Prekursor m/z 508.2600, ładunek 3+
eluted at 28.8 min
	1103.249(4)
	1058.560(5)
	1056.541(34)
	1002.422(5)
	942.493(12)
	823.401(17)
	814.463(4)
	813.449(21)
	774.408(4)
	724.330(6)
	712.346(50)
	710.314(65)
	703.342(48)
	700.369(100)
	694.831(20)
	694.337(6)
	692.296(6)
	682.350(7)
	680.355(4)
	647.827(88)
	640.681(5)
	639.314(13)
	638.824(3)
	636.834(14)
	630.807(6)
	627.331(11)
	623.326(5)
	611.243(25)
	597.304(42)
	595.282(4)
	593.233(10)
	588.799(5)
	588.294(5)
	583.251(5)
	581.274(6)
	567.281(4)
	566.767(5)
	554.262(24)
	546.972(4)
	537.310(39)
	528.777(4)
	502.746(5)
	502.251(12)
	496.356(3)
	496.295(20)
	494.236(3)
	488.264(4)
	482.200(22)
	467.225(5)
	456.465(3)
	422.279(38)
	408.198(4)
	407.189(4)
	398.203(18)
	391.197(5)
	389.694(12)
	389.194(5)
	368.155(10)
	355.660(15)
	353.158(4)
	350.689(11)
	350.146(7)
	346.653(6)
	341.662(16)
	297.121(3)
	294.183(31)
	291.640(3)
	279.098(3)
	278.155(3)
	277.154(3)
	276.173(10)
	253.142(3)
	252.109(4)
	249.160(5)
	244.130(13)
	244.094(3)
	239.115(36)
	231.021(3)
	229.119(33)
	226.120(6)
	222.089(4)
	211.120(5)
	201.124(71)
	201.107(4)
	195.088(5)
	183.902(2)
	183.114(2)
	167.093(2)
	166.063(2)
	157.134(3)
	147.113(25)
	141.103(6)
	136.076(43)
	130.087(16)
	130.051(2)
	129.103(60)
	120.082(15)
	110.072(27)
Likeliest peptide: VETHNEIYDKFK
Estimated confidence: probable, 90%
PTMs: none; Chemical formula: C69H103N17O22; Calculated monoisotopic mass: 1521.7464 Da; Precursor error: +7.7 ppm; Explained intensity: 79%; Backbone bonds with an ion: 11 of 11; Protein's organism: Homo sapiens; Order not fixed by the main ion series: none
Annotated peaks: 110.072 = imm H; 120.082 = imm F; 129.103 = y1-H2O; 130.087 = y1-NH3; 136.076 = imm Y; 147.113 = y1; 201.124 = a2; 211.120 = TH-CO internal; 229.119 = b2; 239.115 = TH internal; 244.094 = NE internal; 244.130 = DK internal; 252.109 = HN internal; 276.173 = y2-H2O; 277.154 = y2-NH3; 279.098 = YD internal; 294.183 = y2; 346.653 = b6-H2O(2+); 350.146 = ETH-H2O internal; 350.689 = y5(2+); 353.158 = THN internal; 355.660 = b6(2+); 368.155 = ETH internal; 391.197 = DKF internal; 422.279 = y3; 467.225 = b4; 482.200 = ETHN internal; 494.236 = HNEI internal; 502.251 = p-H2O(3+); 528.777 = y8(2+); 537.310 = y4; 554.262 = YDKF internal; 581.274 = b5; 588.294 = y9-H2O(2+); 588.799 = y9-NH3(2+); 597.304 = y9(2+); 638.824 = y10-H2O(2+); 639.314 = y10-NH3(2+); 647.827 = y10(2+); 682.350 = y5-H2O; 692.296 = b6-H2O; 700.369 = y5; 703.342 = y11-H2O(2+); 710.314 = b6; 712.346 = y11(2+); 813.449 = y6; 823.401 = b7; 942.493 = y7; 1056.541 = y8

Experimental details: Sample from Homo sapiens. The technique used to fragment the peptides was HCD.